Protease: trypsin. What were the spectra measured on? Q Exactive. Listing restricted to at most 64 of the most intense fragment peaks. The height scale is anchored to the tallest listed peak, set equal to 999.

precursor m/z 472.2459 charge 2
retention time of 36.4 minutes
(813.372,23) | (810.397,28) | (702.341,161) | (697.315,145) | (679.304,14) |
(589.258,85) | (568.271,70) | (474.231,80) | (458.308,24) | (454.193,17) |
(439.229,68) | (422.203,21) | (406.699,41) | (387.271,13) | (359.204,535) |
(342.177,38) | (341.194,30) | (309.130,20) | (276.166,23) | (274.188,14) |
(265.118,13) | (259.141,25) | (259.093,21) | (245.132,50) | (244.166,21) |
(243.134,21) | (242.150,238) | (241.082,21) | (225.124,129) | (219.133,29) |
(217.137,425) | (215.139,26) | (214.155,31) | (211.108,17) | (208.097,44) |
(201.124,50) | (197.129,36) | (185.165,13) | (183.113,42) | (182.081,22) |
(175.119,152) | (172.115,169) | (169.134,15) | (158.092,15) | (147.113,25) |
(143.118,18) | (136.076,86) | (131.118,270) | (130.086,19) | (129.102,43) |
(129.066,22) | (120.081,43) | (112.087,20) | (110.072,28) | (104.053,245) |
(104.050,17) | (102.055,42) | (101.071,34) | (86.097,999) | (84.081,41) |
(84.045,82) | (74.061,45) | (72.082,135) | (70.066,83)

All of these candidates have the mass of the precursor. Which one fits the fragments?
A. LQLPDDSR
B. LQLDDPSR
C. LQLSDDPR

The answer is B.

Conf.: very high
Assignments: 175.119 (y1) | 359.204 (y3) | 474.231 (y4) | 589.258 (y5) | 702.341 (y6) | 242.150 (b2) | 158.092 (y1-NH3) | 341.194 (y3-H2O) | 342.177 (y3-NH3) | 813.372 (y7-NH3) | 406.699 (y7-H2O++) | 225.124 (b2-NH3) | 214.155 (a2) | 70.066 (immonium P) | 84.045 (immonium Q-NH3) | 86.097 (immonium L/I) | 101.071 (immonium Q) | 112.087 (immonium R-NH3)